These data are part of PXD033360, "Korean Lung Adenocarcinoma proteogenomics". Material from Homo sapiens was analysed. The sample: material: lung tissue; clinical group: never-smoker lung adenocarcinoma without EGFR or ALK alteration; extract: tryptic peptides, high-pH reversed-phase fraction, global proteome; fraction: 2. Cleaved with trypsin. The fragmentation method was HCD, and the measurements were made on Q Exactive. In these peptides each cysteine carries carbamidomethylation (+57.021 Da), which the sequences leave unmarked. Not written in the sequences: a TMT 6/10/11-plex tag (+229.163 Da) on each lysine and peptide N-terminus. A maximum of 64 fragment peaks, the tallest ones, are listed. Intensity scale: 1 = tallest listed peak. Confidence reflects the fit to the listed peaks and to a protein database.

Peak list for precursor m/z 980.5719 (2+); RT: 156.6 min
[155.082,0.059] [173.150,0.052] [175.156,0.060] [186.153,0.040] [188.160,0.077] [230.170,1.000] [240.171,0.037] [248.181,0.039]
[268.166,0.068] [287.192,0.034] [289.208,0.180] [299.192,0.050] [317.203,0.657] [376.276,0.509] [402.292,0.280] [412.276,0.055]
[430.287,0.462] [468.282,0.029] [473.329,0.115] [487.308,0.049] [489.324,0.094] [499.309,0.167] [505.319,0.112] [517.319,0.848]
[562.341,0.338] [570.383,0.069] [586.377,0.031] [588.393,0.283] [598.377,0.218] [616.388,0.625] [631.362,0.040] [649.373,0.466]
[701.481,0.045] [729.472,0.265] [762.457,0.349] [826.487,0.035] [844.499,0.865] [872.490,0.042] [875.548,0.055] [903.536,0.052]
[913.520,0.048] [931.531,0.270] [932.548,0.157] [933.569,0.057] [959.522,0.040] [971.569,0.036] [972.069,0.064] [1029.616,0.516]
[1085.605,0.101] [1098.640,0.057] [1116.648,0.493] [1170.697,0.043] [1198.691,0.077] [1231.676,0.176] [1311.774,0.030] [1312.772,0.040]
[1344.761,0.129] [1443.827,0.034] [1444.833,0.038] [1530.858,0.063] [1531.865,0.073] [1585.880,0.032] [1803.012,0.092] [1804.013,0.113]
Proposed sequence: SISVIDSPGILSGEK (confidence 0.99)
Elemental formula: C81[13C]8H152N18[15N]2O28
Precursor mass error: -0.1 ppm
Organism: Homo sapiens
Neutral mass: 1959.129 Da
Fragment assignments: tag ion at 230.170; b6 at 844.499; b3 at 517.319; b1 at 317.203; b4 at 616.388; y8 at 1029.616; y1 at 376.276; y9 at 1116.648; y4 at 649.373; b2 at 430.287; y5 at 762.457; y3 at 562.341; a4 at 588.393; a2 at 402.292; b7 at 931.531; b5 at 729.472; b4-18 at 598.377; a1 at 289.208; y10 at 1231.676; b3-18 at 499.309; y11 at 1344.761; y2 at 505.319; b9 at 1085.605; a3 at 489.324; b10 at 1198.691; y13 13C at 1531.865; internal PGI at 268.166; precursor-17^2 at 972.069; y13 at 1530.858; internal PG at 155.082; y9-18 at 1098.640; b2-18 at 412.276; y6 at 875.548; a7 at 903.536; y2-18 at 487.308; b7-18 at 913.520; a5 at 701.481; a10 at 1170.697; y4-18 at 631.362; b11 13C at 1312.772; y12 13C at 1444.833; precursor-18^2 at 971.569; b6-18 at 826.487; y12 at 1443.827; b11 at 1311.774; internal PGILS at 468.282